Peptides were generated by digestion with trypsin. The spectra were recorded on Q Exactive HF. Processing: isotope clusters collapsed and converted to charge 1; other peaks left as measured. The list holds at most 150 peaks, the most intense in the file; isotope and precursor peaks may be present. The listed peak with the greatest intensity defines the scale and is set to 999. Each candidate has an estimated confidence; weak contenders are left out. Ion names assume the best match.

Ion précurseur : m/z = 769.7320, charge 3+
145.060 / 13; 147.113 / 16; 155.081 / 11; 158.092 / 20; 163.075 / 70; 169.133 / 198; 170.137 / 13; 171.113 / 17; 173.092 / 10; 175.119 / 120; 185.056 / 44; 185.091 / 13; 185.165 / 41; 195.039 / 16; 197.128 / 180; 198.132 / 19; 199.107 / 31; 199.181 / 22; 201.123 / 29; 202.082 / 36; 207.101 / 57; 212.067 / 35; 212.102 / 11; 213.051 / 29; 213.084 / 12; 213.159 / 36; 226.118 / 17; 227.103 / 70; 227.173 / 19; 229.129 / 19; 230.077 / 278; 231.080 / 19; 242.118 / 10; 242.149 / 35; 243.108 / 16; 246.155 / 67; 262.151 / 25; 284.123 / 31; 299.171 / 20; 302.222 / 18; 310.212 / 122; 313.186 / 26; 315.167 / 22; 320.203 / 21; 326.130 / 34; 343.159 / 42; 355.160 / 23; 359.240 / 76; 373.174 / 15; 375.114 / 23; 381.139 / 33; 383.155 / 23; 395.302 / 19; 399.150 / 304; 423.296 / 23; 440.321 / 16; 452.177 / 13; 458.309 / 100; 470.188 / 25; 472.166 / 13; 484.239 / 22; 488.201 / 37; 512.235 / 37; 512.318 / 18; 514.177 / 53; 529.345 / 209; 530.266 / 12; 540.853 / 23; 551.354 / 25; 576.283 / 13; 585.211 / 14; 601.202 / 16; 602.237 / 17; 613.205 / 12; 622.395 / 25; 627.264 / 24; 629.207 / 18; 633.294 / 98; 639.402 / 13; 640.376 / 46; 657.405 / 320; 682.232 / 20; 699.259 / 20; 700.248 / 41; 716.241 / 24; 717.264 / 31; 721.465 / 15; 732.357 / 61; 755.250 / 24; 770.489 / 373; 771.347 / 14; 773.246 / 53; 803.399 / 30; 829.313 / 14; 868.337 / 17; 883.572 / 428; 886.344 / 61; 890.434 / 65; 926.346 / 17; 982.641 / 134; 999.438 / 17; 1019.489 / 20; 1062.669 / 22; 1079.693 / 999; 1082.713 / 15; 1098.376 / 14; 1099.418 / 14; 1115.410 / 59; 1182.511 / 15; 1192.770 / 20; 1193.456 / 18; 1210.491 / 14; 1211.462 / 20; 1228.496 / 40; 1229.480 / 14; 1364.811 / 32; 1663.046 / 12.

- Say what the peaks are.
  int. GS 145.060 | y1-NH3 158.092 | int. PV-CO 169.133 | int. PV-CO 13C 170.137 | int. LG 171.113 | y1 175.119 | int. DP-CO 185.091 | int. VL-CO 185.165 | int. PV 197.128 | int. PV 13C 198.132 | int. PE-CO 199.107 | int. LL-CO 199.181 | a2 202.082 | b2-H2O 212.067 | b2-NH3 213.051 | int. DP 213.084 | int. VL 213.159 | int. PE 227.103 | int. LL 227.173 | y2-NH3 229.129 | b2 230.077 | b2 13C 231.080 | int. LQ 242.149 | y2 246.155 | int. PEG 284.123 | int. QAV 299.171 | int. IPV 310.212 | int. LQA 313.186 | a3 315.167 | b3-NH3 326.130 | b3 343.159 | y3 359.240 | int. LGSD 373.174 | int. GSDD 375.114 | b4-NH3 383.155 | int. DPEG 399.150 | int. IPVL 423.296 | y4 458.309 | b5-NH3 470.188 | int. PEGDI 512.235 | y5-NH3 512.318 | y5 529.345 | int. PVLLQ 551.354 | b6-NH3 585.211 | b6 602.237 | int. PVLLQA 622.395 | y6-NH3 640.376 | y6 657.405 | b7-H2O 699.259 | b7-NH3 700.248 | b7 717.264 | y8 883.572 | b9-NH3 926.346 | y9 982.641 | y10-NH3 1062.669 | y10 1079.693 | b11-NH3 1098.376 | b11 1115.410 | y11 1192.770 | b12-H2O 1210.491 | b12-NH3 1211.462 | b12 1228.496 | y13 1364.811

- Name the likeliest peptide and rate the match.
  1. DNLGSDDPEGDIPVLLQAVLAR | firm

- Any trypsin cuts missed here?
  There are none.

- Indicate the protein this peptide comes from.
  Nipped-B-like protein (NIPBL, Q6KC79), residues 81 to 102.

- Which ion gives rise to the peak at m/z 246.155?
  m/z 246.155 represents y2, namely the last 2 residues (AR), charge 1+.

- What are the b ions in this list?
  b2, b3, b6, b7, b11 and b12.